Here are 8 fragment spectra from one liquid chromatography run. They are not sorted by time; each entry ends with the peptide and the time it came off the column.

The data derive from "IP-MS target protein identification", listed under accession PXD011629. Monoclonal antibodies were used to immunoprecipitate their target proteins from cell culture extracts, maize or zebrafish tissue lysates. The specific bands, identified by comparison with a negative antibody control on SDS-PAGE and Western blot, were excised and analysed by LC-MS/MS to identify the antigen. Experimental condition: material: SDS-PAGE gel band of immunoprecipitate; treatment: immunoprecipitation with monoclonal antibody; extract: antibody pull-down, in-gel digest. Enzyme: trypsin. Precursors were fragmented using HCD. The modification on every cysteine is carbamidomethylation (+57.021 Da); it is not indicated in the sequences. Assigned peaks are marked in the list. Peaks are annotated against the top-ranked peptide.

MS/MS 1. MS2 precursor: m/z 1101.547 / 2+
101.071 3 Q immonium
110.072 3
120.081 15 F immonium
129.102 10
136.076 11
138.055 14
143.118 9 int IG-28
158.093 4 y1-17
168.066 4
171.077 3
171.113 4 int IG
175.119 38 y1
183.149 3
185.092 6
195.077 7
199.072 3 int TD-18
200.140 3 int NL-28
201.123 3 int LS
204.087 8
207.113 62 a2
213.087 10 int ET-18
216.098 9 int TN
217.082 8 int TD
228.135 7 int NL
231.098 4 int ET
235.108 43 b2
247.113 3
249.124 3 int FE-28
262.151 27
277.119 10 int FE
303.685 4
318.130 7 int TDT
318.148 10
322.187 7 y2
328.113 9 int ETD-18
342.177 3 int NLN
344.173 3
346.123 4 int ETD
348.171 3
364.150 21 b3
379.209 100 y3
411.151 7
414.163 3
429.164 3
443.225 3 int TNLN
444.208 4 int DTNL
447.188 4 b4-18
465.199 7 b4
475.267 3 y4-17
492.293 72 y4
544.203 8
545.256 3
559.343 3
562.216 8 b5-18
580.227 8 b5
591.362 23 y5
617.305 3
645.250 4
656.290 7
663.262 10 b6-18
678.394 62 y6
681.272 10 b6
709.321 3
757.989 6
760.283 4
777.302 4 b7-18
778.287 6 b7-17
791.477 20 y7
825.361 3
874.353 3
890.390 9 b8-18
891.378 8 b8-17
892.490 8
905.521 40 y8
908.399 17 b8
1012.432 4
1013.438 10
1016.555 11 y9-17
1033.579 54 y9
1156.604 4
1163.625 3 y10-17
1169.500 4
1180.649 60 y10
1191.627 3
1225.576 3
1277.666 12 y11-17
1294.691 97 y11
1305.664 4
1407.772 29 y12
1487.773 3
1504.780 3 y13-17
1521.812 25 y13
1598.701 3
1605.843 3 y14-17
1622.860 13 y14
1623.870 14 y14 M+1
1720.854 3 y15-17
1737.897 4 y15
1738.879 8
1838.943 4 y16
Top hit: SFETDTNLNFQNLSVIGFR
Estimated probability: 99%
Close rivals: n/a
tR = 58.4 min

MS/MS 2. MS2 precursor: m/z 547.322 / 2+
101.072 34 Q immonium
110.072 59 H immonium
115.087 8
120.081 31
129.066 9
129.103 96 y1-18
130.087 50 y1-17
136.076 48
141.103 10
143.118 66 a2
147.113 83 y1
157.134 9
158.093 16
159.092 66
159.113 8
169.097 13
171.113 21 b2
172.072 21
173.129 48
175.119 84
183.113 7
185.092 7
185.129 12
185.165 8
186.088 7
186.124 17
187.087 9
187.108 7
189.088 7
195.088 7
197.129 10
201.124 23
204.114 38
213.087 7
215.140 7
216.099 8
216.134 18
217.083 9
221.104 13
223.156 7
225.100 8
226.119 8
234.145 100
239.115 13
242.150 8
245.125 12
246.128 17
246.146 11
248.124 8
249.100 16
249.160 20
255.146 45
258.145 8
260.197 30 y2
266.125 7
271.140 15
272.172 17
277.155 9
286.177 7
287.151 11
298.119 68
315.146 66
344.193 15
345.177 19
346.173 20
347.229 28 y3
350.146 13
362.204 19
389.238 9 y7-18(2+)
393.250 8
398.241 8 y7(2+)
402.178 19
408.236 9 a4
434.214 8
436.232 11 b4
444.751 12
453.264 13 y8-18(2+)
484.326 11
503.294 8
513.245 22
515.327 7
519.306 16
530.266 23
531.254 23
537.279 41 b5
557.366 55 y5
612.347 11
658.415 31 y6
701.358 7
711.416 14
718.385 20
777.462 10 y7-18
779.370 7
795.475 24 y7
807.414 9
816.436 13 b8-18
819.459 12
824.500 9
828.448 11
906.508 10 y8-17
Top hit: GIQHTPISIK
Estimated probability: 99%
Close rivals: n/a
tR = 33.9 min

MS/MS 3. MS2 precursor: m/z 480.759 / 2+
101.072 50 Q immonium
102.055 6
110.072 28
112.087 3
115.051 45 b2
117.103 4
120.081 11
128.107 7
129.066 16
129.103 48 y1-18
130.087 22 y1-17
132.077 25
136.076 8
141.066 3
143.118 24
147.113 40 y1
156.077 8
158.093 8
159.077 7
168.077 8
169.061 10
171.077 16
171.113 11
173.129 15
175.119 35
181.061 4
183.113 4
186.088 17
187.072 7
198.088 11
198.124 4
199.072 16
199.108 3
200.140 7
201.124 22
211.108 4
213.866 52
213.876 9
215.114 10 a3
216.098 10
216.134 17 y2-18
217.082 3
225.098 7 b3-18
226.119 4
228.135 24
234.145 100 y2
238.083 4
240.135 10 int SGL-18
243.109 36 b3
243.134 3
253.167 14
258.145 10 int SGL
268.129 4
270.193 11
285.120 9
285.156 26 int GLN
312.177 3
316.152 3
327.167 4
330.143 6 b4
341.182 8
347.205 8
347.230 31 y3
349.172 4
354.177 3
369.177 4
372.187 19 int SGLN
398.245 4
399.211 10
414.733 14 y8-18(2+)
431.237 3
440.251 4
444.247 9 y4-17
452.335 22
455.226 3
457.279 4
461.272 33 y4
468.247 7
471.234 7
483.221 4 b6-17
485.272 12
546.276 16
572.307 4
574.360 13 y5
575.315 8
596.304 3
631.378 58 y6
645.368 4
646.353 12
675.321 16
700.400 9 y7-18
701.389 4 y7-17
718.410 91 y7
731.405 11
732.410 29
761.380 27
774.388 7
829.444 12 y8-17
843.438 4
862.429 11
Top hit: GGQSGLNLSK
Estimated probability: 99%
Close rivals: n/a
tR = 29.5 min

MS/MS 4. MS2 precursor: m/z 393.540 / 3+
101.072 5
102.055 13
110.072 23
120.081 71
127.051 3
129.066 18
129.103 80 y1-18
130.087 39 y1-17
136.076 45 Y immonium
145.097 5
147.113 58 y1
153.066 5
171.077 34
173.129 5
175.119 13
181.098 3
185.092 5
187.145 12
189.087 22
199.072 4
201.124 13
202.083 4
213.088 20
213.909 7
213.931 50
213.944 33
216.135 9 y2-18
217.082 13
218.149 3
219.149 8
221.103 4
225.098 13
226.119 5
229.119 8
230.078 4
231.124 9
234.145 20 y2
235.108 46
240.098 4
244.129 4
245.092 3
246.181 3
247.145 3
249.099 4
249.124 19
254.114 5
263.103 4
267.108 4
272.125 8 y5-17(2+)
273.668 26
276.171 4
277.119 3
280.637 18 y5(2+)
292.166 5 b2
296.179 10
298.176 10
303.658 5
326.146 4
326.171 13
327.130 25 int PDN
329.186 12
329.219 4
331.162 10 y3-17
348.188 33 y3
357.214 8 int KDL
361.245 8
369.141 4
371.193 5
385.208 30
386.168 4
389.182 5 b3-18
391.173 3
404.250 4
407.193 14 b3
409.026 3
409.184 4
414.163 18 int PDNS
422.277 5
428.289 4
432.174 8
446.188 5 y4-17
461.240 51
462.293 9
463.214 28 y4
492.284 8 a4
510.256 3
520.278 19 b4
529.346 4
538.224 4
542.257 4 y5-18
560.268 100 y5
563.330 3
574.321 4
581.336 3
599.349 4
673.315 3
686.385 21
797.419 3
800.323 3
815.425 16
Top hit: YKDLVPDNSK
Estimated probability: 99%
Close rivals: n/a
tR = 29.4 min

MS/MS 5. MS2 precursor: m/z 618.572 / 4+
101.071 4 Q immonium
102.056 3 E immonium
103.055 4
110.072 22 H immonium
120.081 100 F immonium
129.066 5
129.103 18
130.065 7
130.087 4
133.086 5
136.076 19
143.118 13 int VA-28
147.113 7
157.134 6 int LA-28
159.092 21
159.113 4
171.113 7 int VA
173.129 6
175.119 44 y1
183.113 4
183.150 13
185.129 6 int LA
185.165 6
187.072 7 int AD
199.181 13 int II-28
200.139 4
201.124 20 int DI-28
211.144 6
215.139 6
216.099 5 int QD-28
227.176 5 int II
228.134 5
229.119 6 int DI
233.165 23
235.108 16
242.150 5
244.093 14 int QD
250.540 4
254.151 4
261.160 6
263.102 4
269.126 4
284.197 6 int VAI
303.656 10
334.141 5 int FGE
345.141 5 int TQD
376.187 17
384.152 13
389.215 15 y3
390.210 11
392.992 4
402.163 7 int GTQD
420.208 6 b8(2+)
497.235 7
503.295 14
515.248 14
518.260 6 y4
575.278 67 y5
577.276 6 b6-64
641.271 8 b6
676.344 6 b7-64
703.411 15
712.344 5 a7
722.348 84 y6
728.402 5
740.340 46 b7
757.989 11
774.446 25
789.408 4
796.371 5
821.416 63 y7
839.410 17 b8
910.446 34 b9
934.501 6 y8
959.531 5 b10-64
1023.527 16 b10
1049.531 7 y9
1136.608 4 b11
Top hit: GHM[Oxidation]LADVVAIIGTQDIVFGEVDR
Estimated probability: 99%
Close rivals: n/a
tR = 60.4 min

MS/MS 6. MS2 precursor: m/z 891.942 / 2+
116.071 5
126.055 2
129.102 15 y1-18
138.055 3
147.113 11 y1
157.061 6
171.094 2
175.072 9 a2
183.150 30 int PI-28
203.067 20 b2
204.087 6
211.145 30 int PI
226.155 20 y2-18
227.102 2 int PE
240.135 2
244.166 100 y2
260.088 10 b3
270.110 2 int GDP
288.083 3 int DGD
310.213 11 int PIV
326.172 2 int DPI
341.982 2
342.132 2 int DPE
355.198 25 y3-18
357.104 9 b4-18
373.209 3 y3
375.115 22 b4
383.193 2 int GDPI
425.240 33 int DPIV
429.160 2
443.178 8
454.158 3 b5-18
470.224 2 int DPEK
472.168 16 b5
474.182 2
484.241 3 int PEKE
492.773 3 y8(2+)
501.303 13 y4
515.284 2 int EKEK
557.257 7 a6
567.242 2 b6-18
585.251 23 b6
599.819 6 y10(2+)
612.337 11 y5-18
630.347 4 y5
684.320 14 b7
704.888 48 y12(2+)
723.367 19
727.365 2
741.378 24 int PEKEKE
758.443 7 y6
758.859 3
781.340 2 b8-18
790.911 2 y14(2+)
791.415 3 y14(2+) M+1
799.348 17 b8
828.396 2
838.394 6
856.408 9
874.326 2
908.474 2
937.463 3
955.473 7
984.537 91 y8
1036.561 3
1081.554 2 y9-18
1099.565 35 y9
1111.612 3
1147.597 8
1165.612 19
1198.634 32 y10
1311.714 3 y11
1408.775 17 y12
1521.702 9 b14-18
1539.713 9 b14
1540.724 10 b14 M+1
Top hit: SDGDPIVDPEKEKEPK
Estimated probability: 99%
Close rivals: n/a
tR = 29.7 min

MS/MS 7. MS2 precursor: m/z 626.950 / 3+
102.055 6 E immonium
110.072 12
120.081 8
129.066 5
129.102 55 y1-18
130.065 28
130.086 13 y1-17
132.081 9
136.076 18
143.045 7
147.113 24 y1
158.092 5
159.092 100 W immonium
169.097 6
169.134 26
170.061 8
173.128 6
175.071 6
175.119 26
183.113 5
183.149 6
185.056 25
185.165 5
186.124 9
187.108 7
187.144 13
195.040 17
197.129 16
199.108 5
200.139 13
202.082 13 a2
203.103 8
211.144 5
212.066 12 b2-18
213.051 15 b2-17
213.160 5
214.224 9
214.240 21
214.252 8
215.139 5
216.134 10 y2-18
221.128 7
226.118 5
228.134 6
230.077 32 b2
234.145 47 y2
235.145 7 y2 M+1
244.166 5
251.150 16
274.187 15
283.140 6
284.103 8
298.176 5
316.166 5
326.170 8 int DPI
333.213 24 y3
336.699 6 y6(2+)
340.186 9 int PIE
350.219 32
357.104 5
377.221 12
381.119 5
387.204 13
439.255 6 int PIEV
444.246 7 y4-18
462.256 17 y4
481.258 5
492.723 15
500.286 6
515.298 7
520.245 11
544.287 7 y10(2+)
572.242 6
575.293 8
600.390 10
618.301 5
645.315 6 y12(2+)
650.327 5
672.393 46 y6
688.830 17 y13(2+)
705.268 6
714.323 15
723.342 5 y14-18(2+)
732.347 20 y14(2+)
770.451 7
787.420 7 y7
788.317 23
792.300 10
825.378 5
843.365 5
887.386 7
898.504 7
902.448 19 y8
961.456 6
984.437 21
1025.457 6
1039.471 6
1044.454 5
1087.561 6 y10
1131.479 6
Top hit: DNWSSSDGKDDPIEVSK
Estimated probability: 99%
Close rivals: n/a
tR = 35.1 min

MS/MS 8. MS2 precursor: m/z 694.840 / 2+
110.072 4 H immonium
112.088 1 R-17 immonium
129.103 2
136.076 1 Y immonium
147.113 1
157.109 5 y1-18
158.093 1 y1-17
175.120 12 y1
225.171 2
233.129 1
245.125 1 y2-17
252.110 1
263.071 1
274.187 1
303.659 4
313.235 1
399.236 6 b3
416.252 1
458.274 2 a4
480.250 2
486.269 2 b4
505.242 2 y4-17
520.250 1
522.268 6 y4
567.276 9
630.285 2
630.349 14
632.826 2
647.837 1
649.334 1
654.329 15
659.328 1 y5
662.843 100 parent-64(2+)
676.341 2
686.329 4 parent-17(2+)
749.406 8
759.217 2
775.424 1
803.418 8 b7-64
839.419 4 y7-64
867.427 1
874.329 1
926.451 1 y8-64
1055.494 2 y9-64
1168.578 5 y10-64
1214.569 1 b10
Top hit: RIESPM[Oxidation]HPYSR
Estimated probability: 99%
Close rivals: n/a
tR = 25.0 min